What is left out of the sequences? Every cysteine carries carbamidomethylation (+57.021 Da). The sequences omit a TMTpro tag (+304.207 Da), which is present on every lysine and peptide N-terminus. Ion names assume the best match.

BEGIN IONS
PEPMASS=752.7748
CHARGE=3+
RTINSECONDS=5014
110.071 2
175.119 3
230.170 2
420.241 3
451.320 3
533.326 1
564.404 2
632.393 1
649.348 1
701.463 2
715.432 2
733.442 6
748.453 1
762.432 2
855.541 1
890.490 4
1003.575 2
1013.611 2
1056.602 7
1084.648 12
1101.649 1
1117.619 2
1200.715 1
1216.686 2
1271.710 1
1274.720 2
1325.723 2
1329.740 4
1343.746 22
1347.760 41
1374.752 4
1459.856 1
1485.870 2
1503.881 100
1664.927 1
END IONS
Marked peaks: y1 +K at 451.320, y2 +I at 564.404, y3 +H at 701.463, y6 +PEE at 1056.602, b2 +LD at 533.326, b3 +V at 632.393, b4 +T at 733.442, b8 at 1101.649, b9 +V at 1200.715, b4-H2O at 715.432, H immonium at 110.071
Ranked matches:
- LDVTPLTGVPEEHIK - 0.90
PTMs: only the fixed ones
Elemental formula: C90[13C]14H172N20[15N]4O30
Explained intensity: 11%
Bond coverage: 8 of 14
Neutral mass: 2255.303 Da
Order not fixed by the main ion series: L1-D2, P5-G8, P10-E12

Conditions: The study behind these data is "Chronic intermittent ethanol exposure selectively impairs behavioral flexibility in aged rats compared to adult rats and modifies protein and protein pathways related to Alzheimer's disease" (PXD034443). Sample: Rattus norvegicus. Sample details: material: hippocampus; time: young adult (8 weeks old at start); tmt mix: ethanol gavage and water gavage rats; fraction: 5. Proteins were cut into peptides with trypsin. Recorded on Q Exactive HF.